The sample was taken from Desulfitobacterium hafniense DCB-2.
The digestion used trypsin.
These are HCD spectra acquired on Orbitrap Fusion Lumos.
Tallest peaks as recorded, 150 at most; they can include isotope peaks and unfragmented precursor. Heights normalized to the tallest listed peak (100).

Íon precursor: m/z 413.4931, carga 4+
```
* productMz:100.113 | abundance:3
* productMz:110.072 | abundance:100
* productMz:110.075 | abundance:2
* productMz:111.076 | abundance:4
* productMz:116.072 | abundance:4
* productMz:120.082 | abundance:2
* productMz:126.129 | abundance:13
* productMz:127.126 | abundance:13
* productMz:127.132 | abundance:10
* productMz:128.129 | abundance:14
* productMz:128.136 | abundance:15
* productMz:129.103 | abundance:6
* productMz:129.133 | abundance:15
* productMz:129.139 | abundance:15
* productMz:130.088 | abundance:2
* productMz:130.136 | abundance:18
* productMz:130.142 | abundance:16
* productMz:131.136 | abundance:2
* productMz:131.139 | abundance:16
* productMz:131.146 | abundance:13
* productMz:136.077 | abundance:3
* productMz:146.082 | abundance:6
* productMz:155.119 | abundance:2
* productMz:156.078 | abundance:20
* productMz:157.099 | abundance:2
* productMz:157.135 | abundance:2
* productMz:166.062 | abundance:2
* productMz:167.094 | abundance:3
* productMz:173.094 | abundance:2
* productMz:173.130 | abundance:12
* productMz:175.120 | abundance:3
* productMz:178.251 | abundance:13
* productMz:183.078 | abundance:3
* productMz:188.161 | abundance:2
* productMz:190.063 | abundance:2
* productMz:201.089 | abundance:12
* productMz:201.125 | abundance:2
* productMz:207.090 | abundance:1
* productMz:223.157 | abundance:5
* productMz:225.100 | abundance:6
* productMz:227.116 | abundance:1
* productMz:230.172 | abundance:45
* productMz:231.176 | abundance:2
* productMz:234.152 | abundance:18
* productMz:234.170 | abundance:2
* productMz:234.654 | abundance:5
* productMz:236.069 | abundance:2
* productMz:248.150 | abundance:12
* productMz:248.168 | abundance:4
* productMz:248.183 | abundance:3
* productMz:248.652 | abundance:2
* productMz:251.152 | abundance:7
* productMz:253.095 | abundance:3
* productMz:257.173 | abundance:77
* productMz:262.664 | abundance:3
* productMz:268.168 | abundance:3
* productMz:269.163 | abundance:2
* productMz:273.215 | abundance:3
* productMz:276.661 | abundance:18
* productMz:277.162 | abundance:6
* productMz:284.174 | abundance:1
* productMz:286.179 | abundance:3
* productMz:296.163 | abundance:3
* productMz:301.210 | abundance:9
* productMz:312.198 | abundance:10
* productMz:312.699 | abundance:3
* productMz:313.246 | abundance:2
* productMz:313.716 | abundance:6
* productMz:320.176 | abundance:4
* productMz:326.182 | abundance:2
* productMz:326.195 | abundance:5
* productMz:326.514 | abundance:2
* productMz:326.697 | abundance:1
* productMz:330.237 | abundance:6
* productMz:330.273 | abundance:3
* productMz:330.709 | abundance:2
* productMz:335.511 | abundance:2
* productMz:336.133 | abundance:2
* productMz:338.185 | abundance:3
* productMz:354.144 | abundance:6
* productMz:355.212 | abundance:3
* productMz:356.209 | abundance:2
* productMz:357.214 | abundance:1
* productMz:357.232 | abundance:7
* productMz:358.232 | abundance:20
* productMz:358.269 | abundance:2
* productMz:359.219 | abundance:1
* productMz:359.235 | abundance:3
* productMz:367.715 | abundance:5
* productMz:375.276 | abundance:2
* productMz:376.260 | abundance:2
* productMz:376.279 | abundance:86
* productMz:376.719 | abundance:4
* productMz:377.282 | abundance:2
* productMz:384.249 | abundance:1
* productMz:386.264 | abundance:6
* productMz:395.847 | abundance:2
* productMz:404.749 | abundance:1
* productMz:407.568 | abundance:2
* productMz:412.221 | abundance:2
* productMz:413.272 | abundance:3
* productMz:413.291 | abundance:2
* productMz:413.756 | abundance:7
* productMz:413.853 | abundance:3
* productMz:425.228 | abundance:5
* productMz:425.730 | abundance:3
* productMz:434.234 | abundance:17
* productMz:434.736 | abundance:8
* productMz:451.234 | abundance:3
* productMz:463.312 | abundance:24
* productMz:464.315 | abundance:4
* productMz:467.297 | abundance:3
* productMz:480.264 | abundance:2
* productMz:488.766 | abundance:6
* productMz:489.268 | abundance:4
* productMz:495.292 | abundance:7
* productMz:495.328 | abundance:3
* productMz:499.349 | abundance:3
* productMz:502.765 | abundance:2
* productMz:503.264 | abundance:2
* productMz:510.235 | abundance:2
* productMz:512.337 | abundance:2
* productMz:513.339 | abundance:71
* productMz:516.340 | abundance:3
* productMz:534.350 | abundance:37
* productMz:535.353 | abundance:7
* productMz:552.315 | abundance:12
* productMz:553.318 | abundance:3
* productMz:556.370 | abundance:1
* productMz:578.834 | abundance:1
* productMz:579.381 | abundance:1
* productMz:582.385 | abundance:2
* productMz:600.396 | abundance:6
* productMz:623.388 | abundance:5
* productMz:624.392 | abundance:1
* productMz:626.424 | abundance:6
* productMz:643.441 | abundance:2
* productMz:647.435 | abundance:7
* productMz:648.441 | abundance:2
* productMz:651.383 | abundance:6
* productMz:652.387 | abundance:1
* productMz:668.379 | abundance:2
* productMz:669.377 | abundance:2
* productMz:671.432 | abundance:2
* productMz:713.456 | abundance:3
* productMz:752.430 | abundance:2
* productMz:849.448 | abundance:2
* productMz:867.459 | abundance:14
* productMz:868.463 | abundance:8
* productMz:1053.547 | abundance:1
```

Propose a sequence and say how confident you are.
[TMT6plex]-AGHGVTDHLASK[TMT6plex]
Match probability: 99%

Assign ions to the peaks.
110.072 -> imm(H), 376.279 -> y1, 230.172 -> intact tag, 534.350 -> y3, 463.312 -> y2, 358.232 -> b2, 276.661 -> b4(2+), 130.136 -> reporter, 434.234 -> b7(2+), 130.142 -> reporter, 131.139 -> reporter, 128.136 -> reporter, 129.133 -> reporter, 129.139 -> reporter, 867.459 -> b7, 128.129 -> reporter, 126.129 -> reporter, 131.146 -> reporter, 127.126 -> reporter, 173.130 -> VT-CO internal, 248.150 -> b3(2+), 552.315 -> b4, 127.132 -> reporter, 301.210 -> b1, 868.463 -> b7 isotope, 434.736 -> b7(2+) isotope, 251.152 -> HL internal, 495.292 -> b3, 535.353 -> y3 isotope, 647.435 -> y4, 225.100 -> DH-CO internal, 277.162 -> b4(2+) isotope, 129.103 -> GV-CO internal, 651.383 -> b5, 354.144 -> TDH internal, 330.237 -> a2, 326.195 -> b5(2+), 223.157 -> y2-H2O(2+), 367.715 -> b6-H2O(2+), 623.388 -> a5, 425.228 -> b7-H2O(2+), 464.315 -> y2 isotope, 376.719 -> b6(2+), 111.076 -> imm(H) isotope, 516.340 -> y3-H2O, 553.318 -> b4 isotope, 467.297 -> a3, 425.730 -> b7-H2O(2+) isotope, 273.215 -> a1, 359.235 -> b2 isotope, 253.095 -> DH internal, 752.430 -> b6, 248.652 -> b3(2+) isotope, 503.264 -> b8(2+) isotope, 336.133 -> TDH-H2O internal, 201.125 -> VT internal, 231.176 -> intact tag isotope, 849.448 -> b7-H2O, 502.765 -> b8(2+), 157.099 -> GV internal, 377.282 -> y1 isotope, 335.511 -> b8(3+), 358.269 -> y1-H2O, 648.441 -> y4 isotope, 131.136 -> reporter, 326.697 -> b5(2+) isotope, 652.387 -> b5 isotope, 624.392 -> a5 isotope, 578.834 -> y9(2+)

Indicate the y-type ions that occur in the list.
y1, y2, y3, y4 and y9.

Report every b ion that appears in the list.
b1, b2, b3, b4, b5, b6, b7 and b8.

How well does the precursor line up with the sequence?
With a calculated m/z of 413.4887, the error comes to +10.8 ppm.